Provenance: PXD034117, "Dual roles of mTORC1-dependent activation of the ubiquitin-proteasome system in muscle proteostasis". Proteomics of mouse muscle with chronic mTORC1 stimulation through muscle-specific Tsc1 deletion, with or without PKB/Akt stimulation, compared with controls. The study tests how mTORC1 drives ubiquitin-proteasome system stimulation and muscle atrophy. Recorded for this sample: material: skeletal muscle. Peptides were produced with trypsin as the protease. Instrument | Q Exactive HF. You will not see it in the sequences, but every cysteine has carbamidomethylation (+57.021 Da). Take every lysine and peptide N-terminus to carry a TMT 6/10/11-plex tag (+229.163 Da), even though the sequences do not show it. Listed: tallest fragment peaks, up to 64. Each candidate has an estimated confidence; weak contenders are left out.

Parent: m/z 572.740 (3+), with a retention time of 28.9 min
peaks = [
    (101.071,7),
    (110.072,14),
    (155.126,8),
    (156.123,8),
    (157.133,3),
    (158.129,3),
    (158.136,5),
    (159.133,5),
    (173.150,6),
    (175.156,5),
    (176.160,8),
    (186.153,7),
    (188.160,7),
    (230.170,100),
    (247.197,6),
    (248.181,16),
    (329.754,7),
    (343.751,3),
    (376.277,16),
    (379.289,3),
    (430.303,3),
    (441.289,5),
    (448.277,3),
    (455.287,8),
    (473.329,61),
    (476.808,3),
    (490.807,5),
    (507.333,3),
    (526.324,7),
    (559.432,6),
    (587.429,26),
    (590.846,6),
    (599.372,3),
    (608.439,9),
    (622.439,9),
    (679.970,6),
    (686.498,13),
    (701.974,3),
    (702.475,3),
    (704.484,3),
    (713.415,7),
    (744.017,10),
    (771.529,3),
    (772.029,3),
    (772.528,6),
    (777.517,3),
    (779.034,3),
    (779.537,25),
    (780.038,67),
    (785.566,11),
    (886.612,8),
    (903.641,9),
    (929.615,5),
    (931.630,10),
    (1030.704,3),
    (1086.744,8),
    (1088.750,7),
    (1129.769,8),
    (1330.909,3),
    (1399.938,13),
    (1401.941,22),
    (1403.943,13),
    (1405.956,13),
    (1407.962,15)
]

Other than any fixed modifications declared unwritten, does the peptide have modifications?
No modifications to list.

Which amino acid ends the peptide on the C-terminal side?
Lysine, written K.

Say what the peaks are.
y1 +K (376.28), y2 +P (473.33), y4 +TK (931.63), y5 +V (1030.70), y6 +V (1129.77), b1 +K (587.43), b2 +V (686.50), b2^2 (343.75), b3 +V (785.57), b4 +T (886.61), b5^2 +K (622.44), a1 (559.43), intact tag (230.17)

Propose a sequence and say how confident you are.
* KVVTKPK	99%

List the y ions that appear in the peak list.
y1, y2, y4, y5 and y6.

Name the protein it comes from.
Titin (Ttn, A2ASS6), residues 9883 to 9889.